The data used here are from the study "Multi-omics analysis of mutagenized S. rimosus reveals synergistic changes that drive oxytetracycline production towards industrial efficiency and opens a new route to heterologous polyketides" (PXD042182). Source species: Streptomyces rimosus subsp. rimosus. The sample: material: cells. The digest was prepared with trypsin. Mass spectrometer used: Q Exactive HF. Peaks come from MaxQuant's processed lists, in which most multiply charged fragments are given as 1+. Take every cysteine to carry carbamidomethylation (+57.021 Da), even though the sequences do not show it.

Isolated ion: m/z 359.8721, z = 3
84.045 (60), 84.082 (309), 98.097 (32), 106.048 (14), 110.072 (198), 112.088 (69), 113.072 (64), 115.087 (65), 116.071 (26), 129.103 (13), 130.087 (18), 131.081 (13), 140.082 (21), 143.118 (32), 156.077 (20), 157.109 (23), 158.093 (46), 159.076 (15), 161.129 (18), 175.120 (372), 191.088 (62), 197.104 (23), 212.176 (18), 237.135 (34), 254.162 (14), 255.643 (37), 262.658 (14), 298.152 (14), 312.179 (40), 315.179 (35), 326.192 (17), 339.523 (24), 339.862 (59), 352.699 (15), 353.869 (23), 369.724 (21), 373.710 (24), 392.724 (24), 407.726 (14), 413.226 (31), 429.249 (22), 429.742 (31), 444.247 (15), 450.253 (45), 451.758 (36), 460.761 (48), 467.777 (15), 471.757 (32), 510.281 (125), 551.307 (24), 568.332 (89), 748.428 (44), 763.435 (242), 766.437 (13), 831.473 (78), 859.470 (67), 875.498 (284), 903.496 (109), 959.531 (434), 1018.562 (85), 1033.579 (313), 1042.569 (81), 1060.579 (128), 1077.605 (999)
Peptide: TGRPRPTHR - high, 99%
Chemical formula: C44H76N20O12
Mass error: -0.6 ppm
Intensity explained: 63%
Cleavages seen: 7 of 8
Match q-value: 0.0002
From protein: Acetyltransferase (SRIMR7_36175, A0ABY3ZCU0)
Location: 171-179
Taxon: Streptomyces rimosus
Peaks accounted for: y1 +R 175.12, y2 +H 312.18, y3 +T 413.23, y4 +P 510.28, y4^2+ 255.64, y6 +PR 763.44, y8^3+ +GR 326.19, b2 +TG 159.08, b3 +R 315.18, b3^2+ 158.09, b5 +PR 568.33, b7 +PT 766.44, b8 +H 903.50, y1-H2O 157.11, y6-NH3^2+ 373.71, y7-NH3^2+ 451.76, y8-NH3 959.53, b3-NH3 298.15, b5-NH3 551.31, b7-H2O 748.43, a2 131.08, a8 875.50, precursor-H2O^3+ 353.87, precursor 1077.61, imm(H) 110.07, imm(R-NH3) 112.09